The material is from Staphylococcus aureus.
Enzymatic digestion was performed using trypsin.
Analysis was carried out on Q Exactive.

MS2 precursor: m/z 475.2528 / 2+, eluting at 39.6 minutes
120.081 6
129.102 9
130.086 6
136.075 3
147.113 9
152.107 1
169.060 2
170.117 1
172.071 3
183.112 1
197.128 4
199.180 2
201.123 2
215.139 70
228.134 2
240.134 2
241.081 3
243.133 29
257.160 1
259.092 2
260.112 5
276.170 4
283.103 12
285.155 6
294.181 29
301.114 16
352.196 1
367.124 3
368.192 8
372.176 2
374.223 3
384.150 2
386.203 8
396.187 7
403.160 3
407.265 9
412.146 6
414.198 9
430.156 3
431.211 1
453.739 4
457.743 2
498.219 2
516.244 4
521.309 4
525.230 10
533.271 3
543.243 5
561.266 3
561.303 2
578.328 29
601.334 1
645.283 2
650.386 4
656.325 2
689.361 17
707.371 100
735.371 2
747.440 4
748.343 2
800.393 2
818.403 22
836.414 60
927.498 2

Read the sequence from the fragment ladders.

Taking the precursor at m/z 475.2528 with its charge of 2+, we get a neutral mass of 948.491 Da.

y ions: C-terminus first, starting mass water plus a proton (19.018):
y1 147.113: +128.095 = K
y2 294.181: +147.068 = F
y3 407.265: +113.084 = L/I
y4 521.309: +114.044 = N
y5 578.328: +57.019 = G
y6 707.371: +129.043 = E
y7 836.414: +129.043 = E
Gap between the last y ion and the whole peptide (MH+): 113.08 = L/I

From the N-terminus, the b series, with one proton (1.007) as its origin:
b2 243.133: +242.126 = a gap consistent with E + L/I, or K + N
b3 372.176: +129.043 = E
b5 543.243: +171.067 = a gap consistent with G + N
b6 656.325: +113.082 = L/I
From the last b ion to the whole peptide (MH+, less water): 275.16 = a gap consistent with F + K

Calculated mass 948.492 Da; matched peptide LEEGNLFK. Caveat: nothing in these steps tells L from I.

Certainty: 99%
Fragment assignments: imm. F at 120.081; y1-H2O at 129.102; y1-NH3 at 130.086; y1 at 147.113; int(GN) at 172.071; a2 at 215.139; int(NL) at 228.134; int(EE-H2O) at 241.081; b2 at 243.133; int(EE) at 259.092; y2-H2O at 276.170; int(EGN-H2O) at 283.103; int(GNL) at 285.155; y2 at 294.181; int(EGN) at 301.114; b3 at 372.176; y3 at 407.265; int(EGNL) at 414.198; int(EEGN) at 430.156; y4 at 521.309; b5-H2O at 525.230; b5 at 543.243; y5-NH3 at 561.303; y5 at 578.328; b6 at 656.325; y6-H2O at 689.361; y6 at 707.371; y7-H2O at 818.403; y7 at 836.414